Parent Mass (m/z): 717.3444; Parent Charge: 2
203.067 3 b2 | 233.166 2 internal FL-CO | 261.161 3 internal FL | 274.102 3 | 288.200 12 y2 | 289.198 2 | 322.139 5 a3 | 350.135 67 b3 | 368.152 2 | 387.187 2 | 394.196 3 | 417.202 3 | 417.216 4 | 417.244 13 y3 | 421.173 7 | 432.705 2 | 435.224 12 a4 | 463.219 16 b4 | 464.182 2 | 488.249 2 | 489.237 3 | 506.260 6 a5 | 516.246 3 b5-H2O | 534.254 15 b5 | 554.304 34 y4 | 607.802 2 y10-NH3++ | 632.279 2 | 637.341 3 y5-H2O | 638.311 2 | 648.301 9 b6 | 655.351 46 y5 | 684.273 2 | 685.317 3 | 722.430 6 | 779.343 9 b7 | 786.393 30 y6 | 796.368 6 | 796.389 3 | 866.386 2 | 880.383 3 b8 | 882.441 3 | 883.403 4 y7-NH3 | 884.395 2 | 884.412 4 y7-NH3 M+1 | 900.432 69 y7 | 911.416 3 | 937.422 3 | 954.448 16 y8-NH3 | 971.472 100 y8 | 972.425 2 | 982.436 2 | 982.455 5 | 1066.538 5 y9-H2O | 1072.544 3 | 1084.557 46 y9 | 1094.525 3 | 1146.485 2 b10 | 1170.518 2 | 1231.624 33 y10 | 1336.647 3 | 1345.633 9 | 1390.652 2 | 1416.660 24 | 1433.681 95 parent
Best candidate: SDFLANMTHELR
Assignment confidence: almost certain, 99%
Formula: C61H96N18O20S | Monoisotopic mass: 1432.6769 Da | Explained intensity: 84% | Backbone bonds with an ion: 9 of 11 | Protein match: histidine kinase (CCNA_02587, A0A0H3CAX2) | Residues: 235-246 | Species: Caulobacter vibrioides | Neutral mass: 1432.674 Da | Residues whose order the peaks leave open: S1-D2, L11-R12

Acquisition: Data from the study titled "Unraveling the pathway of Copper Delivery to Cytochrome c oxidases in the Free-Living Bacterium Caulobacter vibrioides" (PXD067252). Organism of origin: Caulobacter vibrioides NA1000. Sample details: strain: NA1000; material: whole cells. Proteins were cut into peptides with trypsin. Instrument of acquisition: timsTOF Pro.